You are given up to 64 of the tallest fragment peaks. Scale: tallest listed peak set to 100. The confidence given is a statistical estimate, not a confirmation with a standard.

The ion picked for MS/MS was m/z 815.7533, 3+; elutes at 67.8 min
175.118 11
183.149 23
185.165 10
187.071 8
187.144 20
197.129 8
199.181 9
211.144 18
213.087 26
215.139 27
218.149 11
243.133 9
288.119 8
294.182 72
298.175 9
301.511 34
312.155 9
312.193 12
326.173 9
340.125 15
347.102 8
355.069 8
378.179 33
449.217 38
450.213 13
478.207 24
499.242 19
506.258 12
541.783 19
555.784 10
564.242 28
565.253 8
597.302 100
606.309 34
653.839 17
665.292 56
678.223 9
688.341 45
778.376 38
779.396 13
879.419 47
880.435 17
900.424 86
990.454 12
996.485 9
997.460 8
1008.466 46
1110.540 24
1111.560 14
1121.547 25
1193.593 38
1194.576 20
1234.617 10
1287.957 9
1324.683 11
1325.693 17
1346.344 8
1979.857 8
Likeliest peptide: GPEH[Carbamidomethyl]PLPDPLTLLETLTDAC[Carbamidomethyl]AK 0.35 or [Carbamidomethyl]-GPEHPLPDPLTLLETLTDAC[Carbamidomethyl]AK 0.25 or GPE[Carbamidomethyl]HPLPDPLTLLETLTDAC[Carbamidomethyl]AK 0.10
Neutral mass: 2444.238 Da
Fragment matches (first sequence): y2 (218.149), y3 (378.179), y4 (449.217), y5 (564.242), y6 (665.292), y7 (778.376), y8 (879.419), y9 (1008.466), y10 (1121.547), y11 (1234.617), b4 (478.207), b6 (688.341), b8 (900.424), b9 (997.460), b9(2+) (499.242), b10 (1110.540), b10(2+) (555.784), b11(2+) (606.309), b12 (1324.683), y9-H2O (990.454), b11-H2O (1193.593), b11-H2O(2+) (597.302), b12-H2O(2+) (653.839), internal PL-CO (183.149), internal DA (187.071), internal LT-CO (187.144), internal LT-H2O (197.129), internal PL (211.144), internal PD (213.087), internal LT (215.139), internal LE (243.133), internal TDA (288.119), internal PLT-H2O (294.182), internal PLT (312.193), internal LPD (326.173), internal DAC[Carbamidomethyl] (347.102), b12 M+1 (1325.693)

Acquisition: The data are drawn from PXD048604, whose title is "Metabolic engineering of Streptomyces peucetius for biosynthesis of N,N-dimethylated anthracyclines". The sample originates from Streptomyces peucetius subsp. caesius. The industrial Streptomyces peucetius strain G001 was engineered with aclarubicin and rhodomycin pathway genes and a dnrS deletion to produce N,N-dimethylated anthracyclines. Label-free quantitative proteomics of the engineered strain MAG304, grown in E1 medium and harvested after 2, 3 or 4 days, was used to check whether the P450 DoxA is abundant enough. The protease used was trypsin. Run on Q Exactive HF, fragmented with HCD.